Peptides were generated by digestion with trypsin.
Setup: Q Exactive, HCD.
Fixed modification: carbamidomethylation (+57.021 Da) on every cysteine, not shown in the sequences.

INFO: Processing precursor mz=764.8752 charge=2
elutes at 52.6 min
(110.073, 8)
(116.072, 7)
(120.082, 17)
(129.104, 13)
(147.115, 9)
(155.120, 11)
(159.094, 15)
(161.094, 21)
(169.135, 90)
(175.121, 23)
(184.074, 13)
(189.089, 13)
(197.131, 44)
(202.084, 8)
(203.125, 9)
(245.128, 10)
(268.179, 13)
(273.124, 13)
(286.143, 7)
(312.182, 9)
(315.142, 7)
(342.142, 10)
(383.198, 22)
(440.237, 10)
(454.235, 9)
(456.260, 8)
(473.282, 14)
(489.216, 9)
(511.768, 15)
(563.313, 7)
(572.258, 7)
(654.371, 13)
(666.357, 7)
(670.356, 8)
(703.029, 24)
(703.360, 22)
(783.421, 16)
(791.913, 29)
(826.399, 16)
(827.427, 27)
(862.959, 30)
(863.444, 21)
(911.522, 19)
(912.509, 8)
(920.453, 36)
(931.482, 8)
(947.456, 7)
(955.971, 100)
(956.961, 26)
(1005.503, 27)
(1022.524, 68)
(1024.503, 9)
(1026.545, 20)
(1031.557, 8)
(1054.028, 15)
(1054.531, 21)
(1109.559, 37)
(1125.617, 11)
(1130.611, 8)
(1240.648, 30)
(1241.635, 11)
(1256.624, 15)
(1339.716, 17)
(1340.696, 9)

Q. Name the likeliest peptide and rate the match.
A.
1. GSGAFSPVCTYLNR 99%

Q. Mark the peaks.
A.
m/z 175.12: y1
m/z 666.36: y5
m/z 826.40: y6
m/z 1022.52: y8
m/z 511.77: y8(2+)
m/z 1109.56: y9
m/z 1256.62: y10
m/z 202.08: b3
m/z 273.12: b4
m/z 703.36: b8
m/z 454.24: y7-H2O(2+)
m/z 1005.50: y8-NH3
m/z 184.07: b3-H2O
m/z 489.22: b6-H2O
m/z 245.13: a4
m/z 120.08: imm F

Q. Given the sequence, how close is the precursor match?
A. m/z (calc) = 764.8643; error = +14.3 ppm.

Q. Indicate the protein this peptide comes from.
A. Semaphorin-3C (SEMA3C, Q99985), residues 131 to 144.